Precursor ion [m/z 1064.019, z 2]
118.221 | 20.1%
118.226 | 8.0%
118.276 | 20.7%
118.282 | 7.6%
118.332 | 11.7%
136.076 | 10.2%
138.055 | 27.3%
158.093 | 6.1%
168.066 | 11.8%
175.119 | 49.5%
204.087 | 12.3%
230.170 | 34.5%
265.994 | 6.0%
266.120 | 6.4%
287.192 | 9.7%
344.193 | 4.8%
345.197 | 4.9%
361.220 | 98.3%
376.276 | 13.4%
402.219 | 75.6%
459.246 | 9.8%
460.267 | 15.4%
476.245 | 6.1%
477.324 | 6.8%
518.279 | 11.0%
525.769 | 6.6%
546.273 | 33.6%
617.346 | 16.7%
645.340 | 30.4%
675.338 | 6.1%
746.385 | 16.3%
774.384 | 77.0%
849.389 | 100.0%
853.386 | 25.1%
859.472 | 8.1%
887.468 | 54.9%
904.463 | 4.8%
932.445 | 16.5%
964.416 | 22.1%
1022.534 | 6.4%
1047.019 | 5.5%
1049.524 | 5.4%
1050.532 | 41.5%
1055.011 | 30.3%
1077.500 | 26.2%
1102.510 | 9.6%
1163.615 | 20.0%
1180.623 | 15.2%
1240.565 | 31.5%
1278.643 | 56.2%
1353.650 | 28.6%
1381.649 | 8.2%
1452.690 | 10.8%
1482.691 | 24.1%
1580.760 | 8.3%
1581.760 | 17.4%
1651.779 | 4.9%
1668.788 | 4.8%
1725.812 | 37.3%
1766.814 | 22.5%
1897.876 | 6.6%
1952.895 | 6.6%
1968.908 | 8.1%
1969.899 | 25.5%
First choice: (tmt)-GDGSVELYLDCAQADSVR
Confidence in the match: confident
Bonds covered: 16 of 17; Protein: Thrombospondin-4 (Thbs4, Q9Z1T2); Position in protein: 139-156; Protein's organism: Mus musculus; Precursor neutral mass: 2126.023 Da; Order not fixed by the main ion series: S16-V17
Peak assignments:
mz,ion
175.119,y1
361.220,y3
476.245,y4
675.338,y6
746.385,y7
849.389,y8
964.416,y9
1077.500,y10
1240.565,y11
1353.650,y12
1482.691,y13
1581.760,y14
1668.788,y15
1725.812,y16
287.192,b1
402.219,b2
459.246,b3
546.273,b4
645.340,b5
774.384,b6
887.468,b7
1050.532,b8
1163.615,b9
1278.643,b10
1381.649,b11
1452.690,b12
1580.760,b13
1651.779,b14
1766.814,b15
158.093,y1-NH3
344.193,y3-NH3
518.279,a4
617.346,a5
859.472,a7
1022.534,a8
1055.011,p-H2O++
136.076,immonium Y
230.170,cleaved tag

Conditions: The sample was obtained from Mus musculus. Experimental condition: strain: NOD; fraction: HiRIEF fraction 02. Digestion enzyme: trypsin. Setup: Q Exactive HF, HCD.